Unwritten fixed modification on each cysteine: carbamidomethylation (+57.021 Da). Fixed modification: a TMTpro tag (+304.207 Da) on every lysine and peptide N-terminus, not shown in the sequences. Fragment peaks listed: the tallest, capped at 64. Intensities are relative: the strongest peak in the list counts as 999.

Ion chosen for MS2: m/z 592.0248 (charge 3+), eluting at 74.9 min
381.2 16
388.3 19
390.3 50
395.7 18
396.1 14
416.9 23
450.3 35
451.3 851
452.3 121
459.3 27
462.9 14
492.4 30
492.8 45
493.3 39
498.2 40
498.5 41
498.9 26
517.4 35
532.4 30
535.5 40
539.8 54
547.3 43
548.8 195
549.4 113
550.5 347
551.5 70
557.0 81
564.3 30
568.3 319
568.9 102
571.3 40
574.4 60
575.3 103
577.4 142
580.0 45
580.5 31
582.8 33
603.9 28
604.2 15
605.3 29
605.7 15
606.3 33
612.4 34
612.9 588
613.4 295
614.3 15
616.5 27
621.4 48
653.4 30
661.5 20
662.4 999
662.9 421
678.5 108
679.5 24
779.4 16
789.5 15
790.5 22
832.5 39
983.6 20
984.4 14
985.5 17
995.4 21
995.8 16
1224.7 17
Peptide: IVVTDYTGAVK - 99%
PTMs: only the fixed ones
Monoisotopic mass: 1773.0533 Da
Matched intensity: 65%
Bonds covered: 8 of 10
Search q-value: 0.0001
Species: Streptomyces formicae
Precursor neutral mass: 1773.053 Da
Peaks accounted for:
- b5^2, 416.9
- y1, 451.3
- y1+i, 452.3
- b6^2, 498.5
- b2, 517.4
- y2-H2O, 532.4
- b7^2, 548.8
- y2, 550.5
- y2+i, 551.5
- b8-H2O^2, 568.3
- b8^2, 577.4
- y8^2, 580.0
- b9^2, 612.9
- b3, 616.5
- y3, 621.4
- y4-NH3, 661.5
- b10^2, 662.4
- y4, 678.5
- y4+i, 679.5
- b5, 832.5
- b9, 1224.7

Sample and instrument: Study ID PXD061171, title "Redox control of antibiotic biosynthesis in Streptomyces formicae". Sample species: Streptomyces formicae. Experimental condition: material: whole-cell biomass; medium: SFM agar; time: 5 days growth. The protease here was trypsin. Run on Orbitrap Eclipse, fragmented with CID. Fragment m/z values are accurate only to about 0.5.